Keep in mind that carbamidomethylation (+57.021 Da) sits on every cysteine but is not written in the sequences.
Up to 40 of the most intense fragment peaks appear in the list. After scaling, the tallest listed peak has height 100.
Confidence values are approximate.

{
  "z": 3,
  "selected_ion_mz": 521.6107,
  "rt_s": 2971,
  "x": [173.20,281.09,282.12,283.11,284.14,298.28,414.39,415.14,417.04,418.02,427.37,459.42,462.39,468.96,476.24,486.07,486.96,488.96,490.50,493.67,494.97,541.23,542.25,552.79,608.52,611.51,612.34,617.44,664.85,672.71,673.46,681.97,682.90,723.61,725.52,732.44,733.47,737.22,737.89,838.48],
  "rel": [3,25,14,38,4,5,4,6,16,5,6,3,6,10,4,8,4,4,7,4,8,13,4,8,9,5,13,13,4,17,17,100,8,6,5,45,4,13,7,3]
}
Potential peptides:
1. VTEENK[+8.0142]ELANELR[+10.0083] [99%]
Mods: a heavy SILAC label on K6 and a heavy SILAC label on R13
Monoisotopic mass: 1561.8067 Da
Precursor mass error: +2.3 ppm
Share of listed intensity explained: 54%
Bonds covered: 9 of 12
Precursor neutral mass: 1561.810 Da
Order not fixed by the main ion series: N5-E7, L12-R13
Peak assignments: 681.97 y_11^2, 732.44 y_12^2, 281.09 y_2-NH3, 617.44 y_10^2, 541.23 y_4, 612.34 y_5, 608.52 y_10-H2O^2, 552.79 y_9^2, 427.37 y_3, 725.52 y_6, 298.28 y_2, 542.25 y_4 13C, 476.24 b_8^2, 173.20 a_2, 838.48 b_7

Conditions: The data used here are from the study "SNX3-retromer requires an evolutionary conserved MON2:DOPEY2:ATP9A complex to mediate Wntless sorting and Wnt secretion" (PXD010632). Taxon: Homo sapiens. Experimental condition: strain: RPE-1; material: cell lysate; extract: GFP nanotrap immunoprecipitation; silac channels: GFP (light), GFP-SNX3 (medium), GFP-SNX12 (heavy). Digest: trypsin. Recorded with CID fragmentation (instrument: LTQ Orbitrap Velos). Fragment m/z values are accurate only to about 0.5.